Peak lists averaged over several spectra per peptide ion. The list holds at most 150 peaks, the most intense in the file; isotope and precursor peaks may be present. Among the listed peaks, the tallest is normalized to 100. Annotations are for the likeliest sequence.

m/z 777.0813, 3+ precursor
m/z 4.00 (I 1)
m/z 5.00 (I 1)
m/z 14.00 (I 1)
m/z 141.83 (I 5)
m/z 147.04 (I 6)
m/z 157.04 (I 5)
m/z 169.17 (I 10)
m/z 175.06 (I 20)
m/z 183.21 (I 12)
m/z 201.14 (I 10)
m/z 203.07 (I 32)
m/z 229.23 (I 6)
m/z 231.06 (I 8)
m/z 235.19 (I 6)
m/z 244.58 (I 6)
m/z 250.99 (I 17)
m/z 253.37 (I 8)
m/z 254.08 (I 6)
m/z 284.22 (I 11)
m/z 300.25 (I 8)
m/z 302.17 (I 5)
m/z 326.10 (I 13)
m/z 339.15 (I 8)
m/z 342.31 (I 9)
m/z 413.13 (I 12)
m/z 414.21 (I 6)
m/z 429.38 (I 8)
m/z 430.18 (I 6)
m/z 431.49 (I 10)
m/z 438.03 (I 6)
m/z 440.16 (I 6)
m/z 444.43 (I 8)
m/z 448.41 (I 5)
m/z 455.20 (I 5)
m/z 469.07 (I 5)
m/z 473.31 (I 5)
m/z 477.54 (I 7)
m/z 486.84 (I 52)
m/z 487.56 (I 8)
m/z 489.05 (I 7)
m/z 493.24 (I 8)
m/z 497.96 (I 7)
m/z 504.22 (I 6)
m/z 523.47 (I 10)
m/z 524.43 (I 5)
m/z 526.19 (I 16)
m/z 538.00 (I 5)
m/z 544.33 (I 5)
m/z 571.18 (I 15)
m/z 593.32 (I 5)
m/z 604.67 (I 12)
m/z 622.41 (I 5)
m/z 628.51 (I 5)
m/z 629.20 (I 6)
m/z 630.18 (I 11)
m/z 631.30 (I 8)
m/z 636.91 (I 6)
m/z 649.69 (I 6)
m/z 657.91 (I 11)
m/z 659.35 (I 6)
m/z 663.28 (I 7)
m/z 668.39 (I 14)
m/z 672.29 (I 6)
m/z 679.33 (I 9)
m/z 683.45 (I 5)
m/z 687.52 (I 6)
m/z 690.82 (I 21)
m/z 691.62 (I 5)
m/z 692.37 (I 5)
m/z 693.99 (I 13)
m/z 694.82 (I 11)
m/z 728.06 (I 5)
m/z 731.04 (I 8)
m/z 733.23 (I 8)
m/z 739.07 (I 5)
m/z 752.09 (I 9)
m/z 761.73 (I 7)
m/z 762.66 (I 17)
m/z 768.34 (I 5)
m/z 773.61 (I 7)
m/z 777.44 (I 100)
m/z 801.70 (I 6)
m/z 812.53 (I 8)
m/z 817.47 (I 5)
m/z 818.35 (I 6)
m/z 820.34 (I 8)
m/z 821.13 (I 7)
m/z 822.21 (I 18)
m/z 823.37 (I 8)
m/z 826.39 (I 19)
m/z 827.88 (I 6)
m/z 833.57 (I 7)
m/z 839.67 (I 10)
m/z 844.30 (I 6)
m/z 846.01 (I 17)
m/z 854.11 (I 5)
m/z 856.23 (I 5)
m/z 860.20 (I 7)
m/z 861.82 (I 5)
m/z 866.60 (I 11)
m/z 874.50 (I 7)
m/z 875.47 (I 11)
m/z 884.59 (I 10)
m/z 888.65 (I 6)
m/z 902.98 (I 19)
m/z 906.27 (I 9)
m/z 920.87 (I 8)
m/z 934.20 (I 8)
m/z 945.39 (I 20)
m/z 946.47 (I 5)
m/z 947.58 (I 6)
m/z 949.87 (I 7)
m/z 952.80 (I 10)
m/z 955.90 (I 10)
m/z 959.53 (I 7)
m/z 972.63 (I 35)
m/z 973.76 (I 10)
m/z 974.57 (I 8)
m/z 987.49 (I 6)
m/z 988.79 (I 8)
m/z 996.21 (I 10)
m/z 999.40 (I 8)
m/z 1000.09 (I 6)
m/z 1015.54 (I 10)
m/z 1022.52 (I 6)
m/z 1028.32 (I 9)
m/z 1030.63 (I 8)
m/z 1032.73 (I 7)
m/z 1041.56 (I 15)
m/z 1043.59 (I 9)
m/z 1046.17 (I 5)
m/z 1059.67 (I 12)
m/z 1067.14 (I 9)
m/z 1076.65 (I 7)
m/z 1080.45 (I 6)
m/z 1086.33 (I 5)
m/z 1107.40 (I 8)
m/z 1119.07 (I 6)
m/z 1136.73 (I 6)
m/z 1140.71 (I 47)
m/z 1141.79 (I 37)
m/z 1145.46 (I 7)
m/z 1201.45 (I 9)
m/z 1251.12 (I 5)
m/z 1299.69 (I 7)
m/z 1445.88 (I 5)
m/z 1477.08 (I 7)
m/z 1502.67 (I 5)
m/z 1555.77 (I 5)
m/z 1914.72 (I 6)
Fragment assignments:
  147.04 y1
  175.06 a2
  203.07 b2
  229.23 y2-NH3
  253.37 y5++
  413.13 b4
  486.84 y10++
  571.18 y12++
  679.33 b13++
  728.06 b14++
  762.66 y8
  874.50 b8
  875.47 y9
  945.39 b9
  946.47 b9 isotope
  972.63 y10
  973.76 y10 isotope
  1043.59 y11
  1076.65 b10
  1140.71 y12
  1141.79 y12 isotope
Interpretation: AMLPDAFQAMLPAPLASVASTVK
Reliability: confident, 99%
Chemical formula: C105H173N25O30S2
Calculated monoisotopic mass: 2328.2222 Da
Bond coverage: 12 of 22
From protein: Protease 4 (sppA, P08395)
Location: 570-592
Species: Escherichia coli
Order taken from the database: A1-M2, L3-P4, D5-Q8, A16-V18, A19-V22

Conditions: Sample organism: Escherichia coli. Dissociation method: HCD. The fragment scans are low resolution (about ±0.5 m/z).